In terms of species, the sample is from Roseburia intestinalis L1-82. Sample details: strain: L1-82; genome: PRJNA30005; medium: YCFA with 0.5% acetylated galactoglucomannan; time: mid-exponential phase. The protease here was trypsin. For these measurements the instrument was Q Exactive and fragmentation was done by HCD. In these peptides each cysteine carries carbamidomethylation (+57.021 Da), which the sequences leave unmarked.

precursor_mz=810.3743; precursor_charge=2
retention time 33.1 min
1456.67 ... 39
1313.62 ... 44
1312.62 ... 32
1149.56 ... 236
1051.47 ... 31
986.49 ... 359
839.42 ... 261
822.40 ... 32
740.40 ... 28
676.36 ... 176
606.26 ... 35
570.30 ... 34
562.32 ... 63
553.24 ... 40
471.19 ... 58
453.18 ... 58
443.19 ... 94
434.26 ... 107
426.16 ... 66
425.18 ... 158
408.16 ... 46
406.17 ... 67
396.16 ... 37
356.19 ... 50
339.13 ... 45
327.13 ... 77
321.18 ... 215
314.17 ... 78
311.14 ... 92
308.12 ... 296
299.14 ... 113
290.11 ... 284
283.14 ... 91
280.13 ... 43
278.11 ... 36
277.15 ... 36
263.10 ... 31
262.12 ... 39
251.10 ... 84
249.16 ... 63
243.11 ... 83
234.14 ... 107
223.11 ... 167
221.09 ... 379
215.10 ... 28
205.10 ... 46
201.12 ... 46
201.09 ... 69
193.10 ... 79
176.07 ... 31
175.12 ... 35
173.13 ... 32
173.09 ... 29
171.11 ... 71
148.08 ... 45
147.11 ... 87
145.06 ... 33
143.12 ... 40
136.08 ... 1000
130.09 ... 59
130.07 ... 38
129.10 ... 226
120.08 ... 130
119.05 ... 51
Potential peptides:
1. YGSYYFYNQLSSK (99%)
Formula: C77H102N16O23; Precursor error: +2.3 ppm; Protein match: Internalin-A (inlA_2, C7G7A8); Protein positions: 190-202; Taxon: Roseburia intestinalis; Measured neutral mass: 1618.734 Da
Assigned peaks:
| m/z | ion |
|---|---|
| 136.08 | Imm-Y |
| 221.09 | b2 |
| 986.49 | y8 |
| 308.12 | b3 |
| 290.11 | b3-H2O |
| 839.42 | y7 |
| 1149.56 | y9 |
| 129.10 | y1-H2O |
| 321.18 | y3 |
| 676.36 | y6 |
| 223.11 | internal SY-CO |
| 425.18 | internal FYN |
| 120.08 | Imm-F |
| 299.14 | internal YY-CO |
| 234.14 | y2 |
| 434.26 | y4 |
| 443.19 | a4 |
| 311.14 | internal YF |
| 283.14 | internal YF-CO |
| 147.11 | y1 |
| 251.10 | internal SY |
| 243.11 | internal NQ |
| 193.10 | a2 |
| 327.13 | internal YY |
| 406.17 | internal YNQ |
| 562.32 | y5 |
| 130.09 | y1-NH3 |
| 453.18 | b4-H2O |
| 471.19 | b4 |
| 356.19 | internal NQL |
| 201.12 | internal LS |
| 1313.62 | y10 iso1 |
| 280.13 | a3 |
| 553.24 | internal FYNQ |
| 1456.67 | y12 |
| 278.11 | internal YN |
| 145.06 | internal GS |
| 173.13 | internal LS-CO |
| 822.40 | y7-NH3 |
| 1312.62 | y10 |